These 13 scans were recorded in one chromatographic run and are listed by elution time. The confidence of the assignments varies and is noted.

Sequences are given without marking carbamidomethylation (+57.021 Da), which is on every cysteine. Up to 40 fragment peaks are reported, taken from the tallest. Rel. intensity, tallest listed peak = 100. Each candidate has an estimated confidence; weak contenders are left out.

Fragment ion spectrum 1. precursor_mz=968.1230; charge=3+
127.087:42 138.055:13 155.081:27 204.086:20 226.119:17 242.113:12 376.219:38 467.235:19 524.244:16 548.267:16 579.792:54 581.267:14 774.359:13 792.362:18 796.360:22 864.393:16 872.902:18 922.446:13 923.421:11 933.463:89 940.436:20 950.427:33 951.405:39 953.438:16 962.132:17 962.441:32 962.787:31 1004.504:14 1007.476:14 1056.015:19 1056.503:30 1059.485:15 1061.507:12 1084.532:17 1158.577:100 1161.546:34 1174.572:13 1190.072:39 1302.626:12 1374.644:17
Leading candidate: GPSGPQGPGGPP[+15.9949]GP[+15.9949]KGNSGEPGAP[+15.9949]GSKGDTGAK (prob. 0.35)
Measured neutral mass: 2901.347 Da
Peak identities:
127.087 42 a2
138.055 13 ?
155.081 27 b2
204.086 20 ?
226.119 17 int PQ
242.113 12 b3
376.219 38 y4
467.235 19 y10²⁺
524.244 16 b6
548.267 16 y6
579.792 54 y13²⁺
581.267 14 b7
774.359 13 b10-H2O
792.362 18 b10
796.360 22 ?
864.393 16 b20-NH3²⁺
872.902 18 b20²⁺
922.446 13 y20²⁺
923.421 11 ?
933.463 89 y10
940.436 20 ?
950.427 33 ?
951.405 39 ?
953.438 16 ?
962.132 17 precursor-H2O³⁺
962.441 32 precursor-NH3³⁺
962.787 31 ?
1004.504 14 y11
1007.476 14 y22²⁺
1056.015 19 y23²⁺
1056.503 30 ?
1059.485 15 b13
1061.507 12 y12
1084.532 17 ?
1158.577 100 y13
1161.546 34 y26²⁺
1174.572 13 ?
1190.072 39 y27²⁺
1302.626 12 y29²⁺
1374.644 17 y31²⁺

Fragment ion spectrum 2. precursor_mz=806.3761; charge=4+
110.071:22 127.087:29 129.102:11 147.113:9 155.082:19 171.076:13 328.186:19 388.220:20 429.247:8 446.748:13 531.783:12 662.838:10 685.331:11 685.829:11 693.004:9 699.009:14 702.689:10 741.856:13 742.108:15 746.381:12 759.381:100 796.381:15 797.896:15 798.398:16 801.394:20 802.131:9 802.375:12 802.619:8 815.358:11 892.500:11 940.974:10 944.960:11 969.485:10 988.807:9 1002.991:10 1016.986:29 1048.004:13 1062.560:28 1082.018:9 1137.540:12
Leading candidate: DGSP[+15.9949]GGKGDRGENGSP[+15.9949]GAPGAP[+15.9949]GHP[+15.9949]GPP[+15.9949]GPVGPAGK (prob. 0.15); or DGSP[+15.9949]GGKGDRGENGSP[+15.9949]GAP[+15.9949]GAPGHP[+15.9949]GPP[+15.9949]GPVGPAGK (prob. 0.15)
Measured neutral mass: 3221.475 Da
Peak identities (best match):
110.071 22 immonium H
127.087 29 ?
129.102 11 y1-H2O
147.113 9 y1
155.082 19 ?
171.076 13 ?
328.186 19 ?
388.220 20 ?
429.247 8 y5
446.748 13 y10²⁺
531.783 12 y12²⁺
662.838 10 ?
685.331 11 ?
685.829 11 ?
693.004 9 ?
699.009 14 ?
702.689 10 ?
741.856 13 ?
742.108 15 ?
746.381 12 ?
759.381 100 ?
796.381 15 ?
797.896 15 ?
798.398 16 ?
801.394 20 ?
802.131 9 ?
802.375 12 ?
802.619 8 ?
815.358 11 ?
892.500 11 ?
940.974 10 ?
944.960 11 ?
969.485 10 ?
988.807 9 ?
1002.991 10 ?
1016.986 29 ?
1048.004 13 ?
1062.560 28 y12
1082.018 9 ?
1137.540 12 ?

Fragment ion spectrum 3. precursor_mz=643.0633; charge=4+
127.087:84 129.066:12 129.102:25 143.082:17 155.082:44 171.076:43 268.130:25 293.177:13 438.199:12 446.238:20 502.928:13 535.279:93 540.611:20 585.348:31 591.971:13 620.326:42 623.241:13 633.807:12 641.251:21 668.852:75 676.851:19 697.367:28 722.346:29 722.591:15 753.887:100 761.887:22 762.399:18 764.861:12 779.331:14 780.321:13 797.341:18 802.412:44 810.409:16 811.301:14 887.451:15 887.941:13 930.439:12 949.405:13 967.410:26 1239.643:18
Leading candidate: VGPP[+15.9949]GSNGNP[+15.9949]GPP[+15.9949]GPP[+15.9949]GPSGKDGPKGAR (prob. 0.30)
Measured neutral mass: 2568.224 Da
Peak identities:
127.087 84 int GP-CO
129.066 12 int GA
129.102 25 a2
143.082 17 int P[+15.9949]G-CO
155.082 44 int GP
171.076 43 int P[+15.9949]G
268.130 25 int GPP[+15.9949]
293.177 13 y6²⁺
438.199 12 int P[+15.9949]GPP[+15.9949]G
446.238 20 y14³⁺
502.928 13 y16³⁺
535.279 93 y17³⁺
540.611 20 ?
585.348 31 y6
591.971 13 y19³⁺
620.326 42 y13²⁺
623.241 13 ?
633.807 12 ?
641.251 21 ?
668.852 75 y14²⁺
676.851 19 ?
697.367 28 y15²⁺
722.346 29 ?
722.591 15 ?
753.887 100 y16²⁺
761.887 22 ?
762.399 18 ?
764.861 12 ?
779.331 14 b9-NH3
780.321 13 ?
797.341 18 ?
802.412 44 y17²⁺
810.409 16 ?
811.301 14 ?
887.451 15 y19²⁺
887.941 13 ?
930.439 12 ?
949.405 13 b11-NH3
967.410 26 ?
1239.643 18 y13

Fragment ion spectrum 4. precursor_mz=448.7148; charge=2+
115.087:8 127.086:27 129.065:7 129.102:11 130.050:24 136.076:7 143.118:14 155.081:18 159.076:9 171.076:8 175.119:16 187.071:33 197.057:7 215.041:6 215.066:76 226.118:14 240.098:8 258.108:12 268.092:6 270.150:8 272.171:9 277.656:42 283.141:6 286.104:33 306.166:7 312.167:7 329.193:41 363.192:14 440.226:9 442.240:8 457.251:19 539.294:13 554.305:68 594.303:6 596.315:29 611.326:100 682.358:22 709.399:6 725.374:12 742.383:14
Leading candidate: [+27.9949]-GEAGPQGPR (prob. 0.90)
Modifications: formylation on the N-terminus | Taxon: Homo sapiens | Measured neutral mass: 895.415 Da | Residues whose order the peaks leave open: G1-E2
Peak identities:
115.087 8 ?
127.086 27 int GP-CO
129.065 7 int AG
129.102 11 ?
130.050 24 ?
136.076 7 ?
143.118 14 ?
155.081 18 int GP
159.076 9 ?
171.076 8 ?
175.119 16 y1
187.071 33 a2
197.057 7 b2-H2O
215.041 6 ?
215.066 76 b2
226.118 14 int PQ
240.098 8 ?
258.108 12 a3
268.092 6 b3-H2O
270.150 8 ?
272.171 9 y2
277.656 42 y5²⁺
283.141 6 int GPQ
286.104 33 b3
306.166 7 y6²⁺
312.167 7 y3-NH3
329.193 41 y3
363.192 14 ?
440.226 9 y4-NH3
442.240 8 ?
457.251 19 y4
539.294 13 ?
554.305 68 y5
594.303 6 y6-NH3
596.315 29 ?
611.326 100 y6
682.358 22 y7
709.399 6 ?
725.374 12 ?
742.383 14 ?

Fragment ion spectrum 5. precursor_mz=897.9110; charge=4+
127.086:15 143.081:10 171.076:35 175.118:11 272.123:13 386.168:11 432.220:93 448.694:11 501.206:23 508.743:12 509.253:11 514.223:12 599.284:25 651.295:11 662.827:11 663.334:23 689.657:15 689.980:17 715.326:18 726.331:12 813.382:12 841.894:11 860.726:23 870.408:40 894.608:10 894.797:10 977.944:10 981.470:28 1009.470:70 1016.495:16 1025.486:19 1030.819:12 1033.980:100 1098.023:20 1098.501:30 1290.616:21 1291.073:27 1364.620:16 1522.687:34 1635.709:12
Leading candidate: GDRGDP[+15.9949]GPAGLP[+15.9949]GSQGAP[+15.9949]GTP[+15.9949]GPVGAP[+15.9949]GDAGQRGDP[+15.9949]GSR (prob. 0.35)
Measured neutral mass: 3587.615 Da
Peak identities:
127.086 15 ?
143.081 10 int P[+15.9949]G-CO
171.076 35 int P[+15.9949]G
175.118 11 y1
272.123 13 int P[+15.9949]GT
386.168 11 int P[+15.9949]GSQ
432.220 93 y4
448.694 11 b10²⁺
501.206 23 b5
508.743 12 y10²⁺
509.253 11 ?
514.223 12 int P[+15.9949]GSQGA
599.284 25 y19³⁺
651.295 11 y13²⁺
662.827 11 ?
663.334 23 ?
689.657 15 y22³⁺
689.980 17 ?
715.326 18 y15²⁺
726.331 12 b16²⁺
813.382 12 y17²⁺
841.894 11 y18²⁺
860.726 23 y28³⁺
870.408 40 y8-H2O
894.608 10 ?
894.797 10 ?
977.944 10 ?
981.470 28 a11
1009.470 70 b11
1016.495 16 y10
1025.486 19 ?
1030.819 12 ?
1033.980 100 y22²⁺
1098.023 20 y24²⁺
1098.501 30 ?
1290.616 21 ?
1291.073 27 ?
1364.620 16 ?
1522.687 34 b17
1635.709 12 b18

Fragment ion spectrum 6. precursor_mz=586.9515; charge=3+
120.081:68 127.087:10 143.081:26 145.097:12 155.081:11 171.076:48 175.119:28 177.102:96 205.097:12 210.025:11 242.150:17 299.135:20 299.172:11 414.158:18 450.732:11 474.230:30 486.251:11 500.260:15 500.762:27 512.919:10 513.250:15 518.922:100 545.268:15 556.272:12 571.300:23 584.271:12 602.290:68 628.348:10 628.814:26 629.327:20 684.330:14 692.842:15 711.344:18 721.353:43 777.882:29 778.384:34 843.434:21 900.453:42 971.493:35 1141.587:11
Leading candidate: GFP[+15.9949]GQDGLAGP[+15.9949]KGAP[+15.9949]GER (prob. 0.75)
Measured neutral mass: 1757.833 Da
Peak identities:
120.081 68 immonium F
127.087 10 ?
143.081 26 int P[+15.9949]G-CO
145.097 12 ?
155.081 11 ?
171.076 48 int P[+15.9949]G
175.119 28 y1
177.102 96 a2
205.097 12 b2
210.025 11 ?
242.150 17 int P[+15.9949]K
299.135 20 int P[+15.9949]GQ
299.172 11 int GP[+15.9949]K
414.158 18 ?
450.732 11 y9²⁺
474.230 30 y4
486.251 11 y10²⁺
500.260 15 ?
500.762 27 ?
512.919 10 ?
513.250 15 ?
518.922 100 y16³⁺
545.268 15 y5
556.272 12 ?
571.300 23 y12²⁺
584.271 12 y6-H2O
602.290 68 y6
628.348 10 ?
628.814 26 y13²⁺
629.327 20 ?
684.330 14 y14-NH3²⁺
692.842 15 y14²⁺
711.344 18 ?
721.353 43 y15²⁺
777.882 29 y16²⁺
778.384 34 y16²⁺ iso1
843.434 21 y8
900.453 42 y9
971.493 35 y10
1141.587 11 y12

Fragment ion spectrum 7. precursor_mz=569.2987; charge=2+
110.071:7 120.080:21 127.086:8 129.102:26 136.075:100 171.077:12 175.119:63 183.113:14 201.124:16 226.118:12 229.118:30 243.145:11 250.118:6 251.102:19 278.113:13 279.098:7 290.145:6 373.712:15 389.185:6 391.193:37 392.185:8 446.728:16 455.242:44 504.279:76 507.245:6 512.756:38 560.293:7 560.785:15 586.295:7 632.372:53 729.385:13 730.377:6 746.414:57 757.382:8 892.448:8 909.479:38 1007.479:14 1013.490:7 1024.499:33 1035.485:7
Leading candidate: LN[+0.9840]YNKLTDR (prob. 0.99)
Modifications: deamidation on N2 | Taxon: Homo sapiens | Measured neutral mass: 1136.583 Da | Residues whose order the peaks leave open: none
Peak identities:
110.071 7 ?
120.080 21 ?
127.086 8 ?
129.102 26 ?
136.075 100 immonium Y
171.077 12 ?
175.119 63 y1
183.113 14 ?
201.124 16 a2
226.118 12 ?
229.118 30 b2
243.145 11 int NK
250.118 6 int YN-CO
251.102 19 int N[+0.9840]Y-CO
278.113 13 int YN
279.098 7 int N[+0.9840]Y
290.145 6 y2
373.712 15 y6²⁺
389.185 6 ?
391.193 37 y3
392.185 8 b3
446.728 16 y7-NH3²⁺
455.242 44 y7²⁺
504.279 76 y4
507.245 6 ?
512.756 38 y8²⁺
560.293 7 precursor-H2O²⁺
560.785 15 precursor-NH3²⁺
586.295 7 ?
632.372 53 y5
729.385 13 ?
730.377 6 b6-NH3
746.414 57 y6
757.382 8 ?
892.448 8 y7-NH3
909.479 38 y7
1007.479 14 y8-NH3
1013.490 7 ?
1024.499 33 y8
1035.485 7 ?

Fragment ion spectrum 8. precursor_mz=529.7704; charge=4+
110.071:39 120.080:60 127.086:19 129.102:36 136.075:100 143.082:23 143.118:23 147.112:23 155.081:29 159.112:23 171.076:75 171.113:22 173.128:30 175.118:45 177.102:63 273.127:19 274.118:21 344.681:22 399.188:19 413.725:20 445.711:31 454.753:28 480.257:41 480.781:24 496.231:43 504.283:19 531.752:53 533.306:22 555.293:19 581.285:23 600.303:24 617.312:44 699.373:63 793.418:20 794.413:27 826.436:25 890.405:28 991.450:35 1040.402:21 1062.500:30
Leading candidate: VSLRDQPGTVATSDAHGTFR as its M+1 isotope (prob. 0.90)
Modifications: none | Taxon: Homo sapiens | Measured neutral mass: 2115.052 Da (M+1 peak) | Residues whose order the peaks leave open: V1-Q6, P7-T9, S13-D14, G17-F19
Peak identities:
110.071 39 immonium H
120.080 60 immonium F
127.086 19 int PG-CO
129.102 36 ?
136.075 100 ?
143.082 23 ?
143.118 23 int VA-CO
147.112 23 ?
155.081 29 int PG
159.112 23 a2
171.076 75 ?
171.113 22 int VA
173.128 30 ?
175.118 45 y1
177.102 63 ?
273.127 19 ?
274.118 21 ?
344.681 22 y6²⁺
399.188 19 ?
413.725 20 ?
445.711 31 y8²⁺
454.753 28 ?
480.257 41 y4
480.781 24 ?
496.231 43 y9²⁺
504.283 19 ?
531.752 53 y10²⁺
533.306 22 ?
555.293 19 ?
581.285 23 y11²⁺
600.303 24 ?
617.312 44 y5
699.373 63 b6
793.418 20 ?
794.413 27 ?
826.436 25 ?
890.405 28 y8
991.450 35 y9
1040.402 21 ?
1062.500 30 y10

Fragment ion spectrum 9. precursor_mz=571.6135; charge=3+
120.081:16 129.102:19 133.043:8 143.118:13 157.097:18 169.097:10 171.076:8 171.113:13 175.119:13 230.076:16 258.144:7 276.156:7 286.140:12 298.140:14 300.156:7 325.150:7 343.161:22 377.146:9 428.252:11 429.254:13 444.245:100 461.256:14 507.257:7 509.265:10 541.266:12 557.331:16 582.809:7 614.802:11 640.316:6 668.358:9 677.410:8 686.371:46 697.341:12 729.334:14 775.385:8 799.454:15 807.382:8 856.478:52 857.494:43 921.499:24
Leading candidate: VGVNDFCPM[+15.9949]GFGVK[+14.0157]R (prob. 0.60); or VGVNDFCP[+15.9949]MGFGVK[+14.0157]R (prob. 0.25)
Taxon: Homo sapiens | Measured neutral mass: 1711.819 Da
Peak identities (best match):
120.081 16 immonium F
129.102 19 a2
133.043 8 immonium C(cam)
143.118 13 ?
157.097 18 b2
169.097 10 ?
171.076 8 ?
171.113 13 ?
175.119 13 y1
230.076 16 ?
258.144 7 ?
276.156 7 ?
286.140 12 ?
298.140 14 ?
300.156 7 ?
325.150 7 ?
343.161 22 ?
377.146 9 int NDF
428.252 11 ?
429.254 13 y8-CH4SO²⁺
444.245 100 ?
461.256 14 y8²⁺
507.257 7 ?
509.265 10 y9-CH4SO²⁺
541.266 12 y9²⁺
557.331 16 ?
582.809 7 ?
614.802 11 y10²⁺
640.316 6 ?
668.358 9 ?
677.410 8 y6
686.371 46 ?
697.341 12 y12-CH4SO²⁺
729.334 14 y12²⁺
775.385 8 y14-CH4SO²⁺
799.454 15 ?
807.382 8 y14²⁺
856.478 52 ?
857.494 43 y8-CH4SO
921.499 24 y8

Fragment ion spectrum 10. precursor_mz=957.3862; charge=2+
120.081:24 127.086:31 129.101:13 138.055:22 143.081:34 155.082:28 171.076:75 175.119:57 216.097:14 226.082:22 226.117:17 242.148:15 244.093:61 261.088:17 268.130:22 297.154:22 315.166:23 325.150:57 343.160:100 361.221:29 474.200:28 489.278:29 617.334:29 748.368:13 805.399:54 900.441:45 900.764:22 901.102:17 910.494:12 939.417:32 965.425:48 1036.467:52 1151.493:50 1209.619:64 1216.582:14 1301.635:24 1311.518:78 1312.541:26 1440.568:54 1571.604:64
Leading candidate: [+27.9949]-NTVMECDACGMQQSVR (prob. 0.85)
Modifications: formylation on the N-terminus | Taxon: Homo sapiens | Measured neutral mass: 1912.758 Da | Residues whose order the peaks leave open: N1-T2, S14-V15
Peak identities:
120.081 24 ?
127.086 31 ?
129.101 13 ?
138.055 22 ?
143.081 34 ?
155.082 28 ?
171.076 75 ?
175.119 57 y1
216.097 14 a2
226.082 22 b2-H2O
226.117 17 ?
242.148 15 ?
244.093 61 b2
261.088 17 int ME
268.130 22 ?
297.154 22 ?
315.166 23 a3
325.150 57 b3-H2O
343.160 100 b3
361.221 29 y3
474.200 28 b4
489.278 29 y4
617.334 29 y5
748.368 13 y6
805.399 54 y7
900.441 45 ?
900.764 22 ?
901.102 17 ?
910.494 12 ?
939.417 32 ?
965.425 48 y8
1036.467 52 y9
1151.493 50 y10
1209.619 64 ?
1216.582 14 ?
1301.635 24 ?
1311.518 78 y11
1312.541 26 ?
1440.568 54 y12
1571.604 64 y13

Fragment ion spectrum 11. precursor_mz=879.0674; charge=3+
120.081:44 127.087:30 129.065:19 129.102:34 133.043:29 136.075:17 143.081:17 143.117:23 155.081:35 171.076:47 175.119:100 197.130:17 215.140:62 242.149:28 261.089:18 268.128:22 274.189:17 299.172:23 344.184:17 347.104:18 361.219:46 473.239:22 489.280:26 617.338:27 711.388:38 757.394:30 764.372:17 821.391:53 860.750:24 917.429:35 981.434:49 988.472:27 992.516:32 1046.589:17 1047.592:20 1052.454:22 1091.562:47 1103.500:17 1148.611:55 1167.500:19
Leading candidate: EITFLKNTVMECDACGM[+15.9949]QQSVR as its M+2 isotope (prob. 0.99)
Modifications: oxidation on M17 | Taxon: Homo sapiens | Measured neutral mass: 2634.180 Da (M+2 peak) | Residues whose order the peaks leave open: E1-T3, F4-V9, M10-C12
Peak identities:
120.081 44 immonium F
127.087 30 ?
129.065 19 ?
129.102 34 ?
133.043 29 immonium C(cam)
136.075 17 ?
143.081 17 ?
143.117 23 ?
155.081 35 ?
171.076 47 ?
175.119 100 y1
197.130 17 ?
215.140 62 a2
242.149 28 ?
261.089 18 int ME
268.128 22 ?
274.189 17 y2
299.172 23 ?
344.184 17 b3
347.104 18 int CDA
361.219 46 y3
473.239 22 b4-H2O
489.280 26 y4
617.338 27 y5
711.388 38 ?
757.394 30 y7-CH4SO
764.372 17 y6
821.391 53 y7
860.750 24 ?
917.429 35 y8-CH4SO
981.434 49 y8
988.472 27 ?
992.516 32 ?
1046.589 17 b9
1047.592 20 b9 iso1
1052.454 22 y9
1091.562 47 ?
1103.500 17 ?
1148.611 55 ?
1167.500 19 y10

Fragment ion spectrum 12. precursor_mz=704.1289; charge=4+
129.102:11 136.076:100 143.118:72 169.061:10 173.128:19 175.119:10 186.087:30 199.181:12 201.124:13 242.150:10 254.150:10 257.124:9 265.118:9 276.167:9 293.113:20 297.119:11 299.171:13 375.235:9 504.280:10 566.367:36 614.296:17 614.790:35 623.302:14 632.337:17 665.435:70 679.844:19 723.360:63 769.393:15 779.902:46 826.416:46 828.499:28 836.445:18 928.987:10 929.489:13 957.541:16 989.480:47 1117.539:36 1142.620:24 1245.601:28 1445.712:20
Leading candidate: GLK[+14.0157]PGVVYEGQLISIQQYGHQEVTR (prob. 0.80)
Measured neutral mass: 2812.486 Da
Peak identities:
129.102 11 ?
136.076 100 immonium Y
143.118 72 a2
169.061 10 ?
173.128 19 int IS-CO
175.119 10 y1
186.087 30 int GQ
199.181 12 ?
201.124 13 int IS
242.150 10 int QL
254.150 10 int PGV
257.124 9 int QQ
265.118 9 int YE-CO
276.167 9 y2
293.113 20 int YE
297.119 11 ?
299.171 13 int GQL
375.235 9 y3
504.280 10 y4
566.367 36 b6
614.296 17 y10-H2O²⁺
614.790 35 y10-NH3²⁺
623.302 14 y10²⁺
632.337 17 y5
665.435 70 b7
679.844 19 y11²⁺
723.360 63 y12²⁺
769.393 15 y6
779.902 46 y13²⁺
826.416 46 y7
828.499 28 b8
836.445 18 y14²⁺
928.987 10 y16²⁺
929.489 13 y16²⁺ iso1
957.541 16 b9
989.480 47 y8
1117.539 36 y9
1142.620 24 b11
1245.601 28 y10
1445.712 20 y12

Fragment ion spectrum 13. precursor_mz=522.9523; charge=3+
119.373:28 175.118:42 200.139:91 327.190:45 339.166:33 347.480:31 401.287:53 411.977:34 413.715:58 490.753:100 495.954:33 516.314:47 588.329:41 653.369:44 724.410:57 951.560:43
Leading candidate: NLM[+15.9949]QLNLAHN[+0.9840]ILR (prob. 0.90)
Modifications: oxidation on M3 and deamidation on N10 | Taxon: Homo sapiens | Measured neutral mass: 1565.835 Da | Residues whose order the peaks leave open: N1-L7
Peak identities:
119.373 28 ?
175.118 42 y1
200.139 91 a2
327.190 45 y5²⁺
339.166 33 ?
347.480 31 ?
401.287 53 y3
411.977 34 ?
413.715 58 ?
490.753 100 ?
495.954 33 ?
516.314 47 y4
588.329 41 y10-NH3²⁺
653.369 44 y5
724.410 57 y6
951.560 43 ?

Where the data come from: Source organism: Homo sapiens. Degenerated human intervertebral disc tissues from patients undergoing surgery for low back pain were graded histologically as mild or severe degeneration. Label-free proteomics compared protein abundance between the two groups, with matched plasma also analysed. Recorded for this sample: material: intervertebral disc; clinical group: degenerative disc disease. Protease for the digest: trypsin. Instrument and fragmentation method: Q Exactive HF, HCD.